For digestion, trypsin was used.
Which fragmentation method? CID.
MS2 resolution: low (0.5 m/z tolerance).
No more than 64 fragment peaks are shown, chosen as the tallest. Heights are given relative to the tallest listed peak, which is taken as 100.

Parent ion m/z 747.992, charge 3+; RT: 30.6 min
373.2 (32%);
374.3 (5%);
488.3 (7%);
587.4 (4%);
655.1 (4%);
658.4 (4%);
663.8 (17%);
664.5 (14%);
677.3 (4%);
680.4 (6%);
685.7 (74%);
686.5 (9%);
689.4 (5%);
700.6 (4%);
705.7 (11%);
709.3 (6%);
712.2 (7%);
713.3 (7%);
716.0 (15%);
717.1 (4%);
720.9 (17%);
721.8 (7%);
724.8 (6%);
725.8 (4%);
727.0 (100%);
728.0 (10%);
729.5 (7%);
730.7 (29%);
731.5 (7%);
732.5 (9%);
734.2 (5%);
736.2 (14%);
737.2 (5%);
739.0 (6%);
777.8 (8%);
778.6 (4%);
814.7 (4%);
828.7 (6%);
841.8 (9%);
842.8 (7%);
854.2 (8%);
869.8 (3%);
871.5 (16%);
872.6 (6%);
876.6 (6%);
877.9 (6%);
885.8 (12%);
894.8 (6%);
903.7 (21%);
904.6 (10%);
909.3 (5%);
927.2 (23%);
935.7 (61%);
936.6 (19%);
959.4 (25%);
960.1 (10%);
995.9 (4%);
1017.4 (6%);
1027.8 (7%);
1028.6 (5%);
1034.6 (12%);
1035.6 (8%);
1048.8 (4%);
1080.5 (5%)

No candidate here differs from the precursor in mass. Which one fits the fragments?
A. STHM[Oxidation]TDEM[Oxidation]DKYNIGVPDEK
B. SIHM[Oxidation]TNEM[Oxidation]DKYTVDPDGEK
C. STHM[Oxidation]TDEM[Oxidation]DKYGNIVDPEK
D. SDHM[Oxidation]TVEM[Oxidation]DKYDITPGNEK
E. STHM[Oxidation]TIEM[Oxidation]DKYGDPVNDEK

C, namely STHM[Oxidation]TDEM[Oxidation]DKYGNIVDPEK. b and y ions matched to peaks: 15 for A, 4 for B, 19 for C, 4 for D and 7 for E.

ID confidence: high
Peak identities: 373.2 y3, 488.3 y4, 587.4 y5, 871.5 y8, 1034.6 y9, 885.8 y15^2+, 959.4 y16^2+, 685.7 y17^3+, 689.4 b6, 1080.5 b9, 935.7 b16^2+, 705.7 b12-18^2+, 374.3 y3 isotope, 872.6 y8 isotope, 1035.6 y9 isotope